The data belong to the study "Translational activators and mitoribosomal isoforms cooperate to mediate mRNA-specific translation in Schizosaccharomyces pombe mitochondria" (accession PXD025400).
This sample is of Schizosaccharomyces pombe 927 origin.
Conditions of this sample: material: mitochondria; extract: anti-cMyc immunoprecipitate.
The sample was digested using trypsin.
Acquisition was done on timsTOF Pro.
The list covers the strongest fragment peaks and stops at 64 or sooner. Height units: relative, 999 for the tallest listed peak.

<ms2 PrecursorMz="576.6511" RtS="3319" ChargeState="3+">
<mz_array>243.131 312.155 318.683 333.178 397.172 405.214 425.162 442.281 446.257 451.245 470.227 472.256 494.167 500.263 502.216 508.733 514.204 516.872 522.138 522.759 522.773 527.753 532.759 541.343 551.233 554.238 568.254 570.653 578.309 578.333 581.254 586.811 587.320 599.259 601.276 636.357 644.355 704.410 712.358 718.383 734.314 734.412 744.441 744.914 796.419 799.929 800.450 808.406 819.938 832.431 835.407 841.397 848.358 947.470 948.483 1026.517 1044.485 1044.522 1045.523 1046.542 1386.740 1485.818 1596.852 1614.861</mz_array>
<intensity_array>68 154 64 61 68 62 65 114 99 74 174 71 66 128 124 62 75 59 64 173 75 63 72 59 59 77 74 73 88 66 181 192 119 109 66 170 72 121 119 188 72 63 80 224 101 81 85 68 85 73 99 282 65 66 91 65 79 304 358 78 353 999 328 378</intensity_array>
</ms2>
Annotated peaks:
- y3+, 333.178
- y4+, 446.257
- y7+, 832.431
- y8+, 947.470
- y9+, 1044.522
- y9++, 522.759
- y10++, 586.811
- y12+, 1386.740
- y13+, 1485.818
- y14+, 1614.861
- b2+, 243.131
- y9-H2O+, 1026.517
- y10-NH3++, 578.309
- y13-H2O++, 734.412
- y14-H2O+, 1596.852
- precursor-H2O+++, 570.653
- int KPDE, 470.227
- int DEKE, 502.216
- y9+ isotope, 1045.523
Leading candidate: LEVTIKPDEKELEGK
Assignment confidence: high
Mods: none | Chemical formula: C76H130N18O27 | Theoretical neutral mass: 1726.9353 Da | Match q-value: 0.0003 | Protein match: Elongation factor 2 (eft201, O14460) | Position in protein: 303-317 | Protein's organism: Schizosaccharomyces pombe | Residues whose order the peaks leave open: T4-I5, E9-E11, E13-K15